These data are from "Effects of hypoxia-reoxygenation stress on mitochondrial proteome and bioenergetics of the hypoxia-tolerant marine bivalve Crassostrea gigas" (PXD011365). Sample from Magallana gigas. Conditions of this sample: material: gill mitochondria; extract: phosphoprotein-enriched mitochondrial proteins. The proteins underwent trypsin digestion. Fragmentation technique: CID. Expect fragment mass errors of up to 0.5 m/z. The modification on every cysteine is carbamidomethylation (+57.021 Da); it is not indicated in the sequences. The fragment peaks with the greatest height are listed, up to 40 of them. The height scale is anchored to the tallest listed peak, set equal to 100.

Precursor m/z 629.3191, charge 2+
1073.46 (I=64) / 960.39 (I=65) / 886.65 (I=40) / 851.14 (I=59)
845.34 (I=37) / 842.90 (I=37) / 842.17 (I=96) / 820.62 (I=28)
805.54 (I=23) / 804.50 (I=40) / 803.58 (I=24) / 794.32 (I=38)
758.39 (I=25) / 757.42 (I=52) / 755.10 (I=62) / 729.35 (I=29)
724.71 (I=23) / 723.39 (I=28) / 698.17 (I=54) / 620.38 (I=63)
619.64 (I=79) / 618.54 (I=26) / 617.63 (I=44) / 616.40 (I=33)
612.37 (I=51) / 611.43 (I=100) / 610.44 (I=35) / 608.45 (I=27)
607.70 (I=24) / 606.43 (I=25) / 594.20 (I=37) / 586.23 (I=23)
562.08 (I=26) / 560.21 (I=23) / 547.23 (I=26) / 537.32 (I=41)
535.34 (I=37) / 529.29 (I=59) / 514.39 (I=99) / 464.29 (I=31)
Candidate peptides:
1. ALLDFYASTEK - firm
Modified residues: none
Formula: C58H88N12O19
Monoisotopic mass: 1256.6289 Da
Precursor mass error: -4.1 ppm
Explained intensity: 28%
Backbone bonds with an ion: 6 of 10
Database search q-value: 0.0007
Observed mass: 1256.624 Da
Order not shown by the fragments: A1-L2, S8-K11
Explained peaks: y4 (464.29), y5 (535.34), y9^2 (537.32), b5 (560.21), prec-H2O^2 (620.38), y6 (698.17), b6 (723.39), b7 (794.32), y7 (845.34), y8 (960.39), y9 (1073.46)